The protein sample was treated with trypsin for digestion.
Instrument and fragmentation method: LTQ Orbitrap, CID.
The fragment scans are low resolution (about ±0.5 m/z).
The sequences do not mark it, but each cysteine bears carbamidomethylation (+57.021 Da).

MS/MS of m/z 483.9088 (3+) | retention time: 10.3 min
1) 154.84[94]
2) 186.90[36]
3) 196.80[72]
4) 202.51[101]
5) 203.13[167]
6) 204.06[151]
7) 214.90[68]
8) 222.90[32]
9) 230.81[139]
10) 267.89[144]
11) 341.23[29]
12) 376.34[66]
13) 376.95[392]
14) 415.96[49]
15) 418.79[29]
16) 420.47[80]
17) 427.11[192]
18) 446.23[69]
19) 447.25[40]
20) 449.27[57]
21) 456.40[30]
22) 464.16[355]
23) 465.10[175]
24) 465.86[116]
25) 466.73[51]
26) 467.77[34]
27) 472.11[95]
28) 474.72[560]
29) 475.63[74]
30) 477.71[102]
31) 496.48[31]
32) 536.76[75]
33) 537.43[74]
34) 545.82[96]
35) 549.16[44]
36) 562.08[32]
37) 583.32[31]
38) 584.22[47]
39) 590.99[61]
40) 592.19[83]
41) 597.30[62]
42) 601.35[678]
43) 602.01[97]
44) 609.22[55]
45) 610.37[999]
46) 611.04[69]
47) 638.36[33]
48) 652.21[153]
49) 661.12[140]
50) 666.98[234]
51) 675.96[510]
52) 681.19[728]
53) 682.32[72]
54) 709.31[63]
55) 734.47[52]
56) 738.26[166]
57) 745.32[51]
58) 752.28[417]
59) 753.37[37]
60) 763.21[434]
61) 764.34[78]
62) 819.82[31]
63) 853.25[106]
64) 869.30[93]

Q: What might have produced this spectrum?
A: VMELHKDDPTHK
Certainty: fairly high
Competing matches: none

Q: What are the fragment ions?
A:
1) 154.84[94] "n/a"
2) 186.90[36] "n/a"
3) 196.80[72] "n/a"
4) 202.51[101] "n/a"
5) 203.13[167] "a2"
6) 204.06[151] "n/a"
7) 214.90[68] "n/a"
8) 222.90[32] "n/a"
9) 230.81[139] "b2"
10) 267.89[144] "n/a"
11) 341.23[29] "n/a"
12) 376.34[66] "n/a"
13) 376.95[392] "n/a"
14) 415.96[49] "n/a"
15) 418.79[29] "n/a"
16) 420.47[80] "y7^2"
17) 427.11[192] "b7^2"
18) 446.23[69] "n/a"
19) 447.25[40] "n/a"
20) 449.27[57] "n/a"
21) 456.40[30] "n/a"
22) 464.16[355] "n/a"
23) 465.10[175] "n/a"
24) 465.86[116] "n/a"
25) 466.73[51] "n/a"
26) 467.77[34] "n/a"
27) 472.11[95] "n/a"
28) 474.72[560] "n/a"
29) 475.63[74] "n/a"
30) 477.71[102] "n/a"
31) 496.48[31] "n/a"
32) 536.76[75] "n/a"
33) 537.43[74] "n/a"
34) 545.82[96] "y9^2"
35) 549.16[44] "n/a"
36) 562.08[32] "n/a"
37) 583.32[31] "n/a"
38) 584.22[47] "n/a"
39) 590.99[61] "n/a"
40) 592.19[83] "b5-18"
41) 597.30[62] "y5"
42) 601.35[678] "y10-18^2"
43) 602.01[97] "n/a"
44) 609.22[55] "n/a"
45) 610.37[999] "y10^2"
46) 611.04[69] "n/a"
47) 638.36[33] "n/a"
48) 652.21[153] "b11^2"
49) 661.12[140] "n/a"
50) 666.98[234] "n/a"
51) 675.96[510] "y11^2"
52) 681.19[728] "n/a"
53) 682.32[72] "n/a"
54) 709.31[63] "n/a"
55) 734.47[52] "n/a"
56) 738.26[166] "b6"
57) 745.32[51] "n/a"
58) 752.28[417] "n/a"
59) 753.37[37] "n/a"
60) 763.21[434] "n/a"
61) 764.34[78] "n/a"
62) 819.82[31] "n/a"
63) 853.25[106] "b7"
64) 869.30[93] "n/a"